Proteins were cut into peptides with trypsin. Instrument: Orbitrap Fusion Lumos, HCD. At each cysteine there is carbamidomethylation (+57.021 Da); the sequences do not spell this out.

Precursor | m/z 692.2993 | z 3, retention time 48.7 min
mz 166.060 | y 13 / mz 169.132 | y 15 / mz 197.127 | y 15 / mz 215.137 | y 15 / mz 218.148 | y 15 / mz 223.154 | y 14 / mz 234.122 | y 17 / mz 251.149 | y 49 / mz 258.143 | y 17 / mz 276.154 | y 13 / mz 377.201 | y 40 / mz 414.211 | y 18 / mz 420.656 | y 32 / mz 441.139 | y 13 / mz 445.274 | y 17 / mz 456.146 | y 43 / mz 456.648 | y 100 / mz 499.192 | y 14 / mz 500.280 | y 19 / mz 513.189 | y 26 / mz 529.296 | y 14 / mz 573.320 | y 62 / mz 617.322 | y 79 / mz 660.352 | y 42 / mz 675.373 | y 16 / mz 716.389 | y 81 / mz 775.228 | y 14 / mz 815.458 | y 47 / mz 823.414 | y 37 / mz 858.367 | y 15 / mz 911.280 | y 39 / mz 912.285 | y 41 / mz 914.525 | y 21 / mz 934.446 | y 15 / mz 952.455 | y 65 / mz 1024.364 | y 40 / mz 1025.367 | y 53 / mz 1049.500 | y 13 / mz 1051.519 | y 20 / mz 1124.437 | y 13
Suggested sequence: IHYSQNDLVEYSPVTEK plus an iron(III) ion in place of three protons (+52.911 Da), site not determined
Assignment confidence: 90%
Neutral mass: 2073.876 Da
Annotation: {"y2": 276.154, "y3": 377.201, "y5": 573.320, "y6": 660.352, "y7": 823.414, "y8": 952.455, "y9": 1051.519, "b2": 251.149, "b3": 414.211, "b7": 911.280, "b7²⁺": 456.146, "b8": 1024.364, "y2-H2O": 258.143, "y8-H2O": 934.446, "a2": 223.154, "int(PV-CO)": 169.132, "int(PV)": 197.127, "b7 M+1": 912.285}